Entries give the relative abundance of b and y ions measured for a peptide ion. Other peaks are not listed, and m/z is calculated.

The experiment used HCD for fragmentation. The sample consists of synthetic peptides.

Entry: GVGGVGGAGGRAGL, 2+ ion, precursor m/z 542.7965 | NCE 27
	132.10 (1) = y1
	157.10 (10) = b2
	189.12 (1) = y2
	214.12 (7) = b3
	271.14 (25) = b4
	358.20 (2) = y9++
	370.21 (19) = b5
	407.73 (4) = y10++
	427.23 (4) = b6
	436.24 (3) = y11++
	464.75 (15) = y12++
	473.28 (4) = y5
	477.25 (1) = b13++
	514.29 (1) = y13++
	530.30 (23) = y6
	555.29 (2) = b8
	601.34 (9) = y7
	658.36 (22) = y8
	715.38 (100) = y9
	814.45 (9) = y10
	871.47 (4) = y11
	928.50 (15) = y12

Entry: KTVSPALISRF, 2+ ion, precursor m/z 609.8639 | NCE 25
	230.15 (50) = b2
	329.22 (33) = b3
	409.22 (17) = y3
	416.25 (50) = b4
	527.32 (17) = b10++
	803.48 (100) = y7
	890.51 (67) = y8
	989.58 (67) = y9
	1090.63 (83) = y10

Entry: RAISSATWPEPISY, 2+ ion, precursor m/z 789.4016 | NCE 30
	182.08 (13) = y1
	269.11 (40) = y2
	341.23 (6) = b3
	344.19 (3) = b7++
	437.23 (25) = b8++
	479.25 (74) = y4
	485.76 (5) = b9++
	515.29 (6) = b5
	550.28 (3) = b10++
	586.33 (31) = b6
	598.81 (10) = b11++
	608.29 (4) = y5
	687.38 (22) = b7
	705.35 (24) = y6
	873.46 (89) = b8
	891.42 (5) = y7
	970.51 (19) = b9
	992.47 (5) = y8
	1099.55 (100) = b10
	1309.69 (17) = b12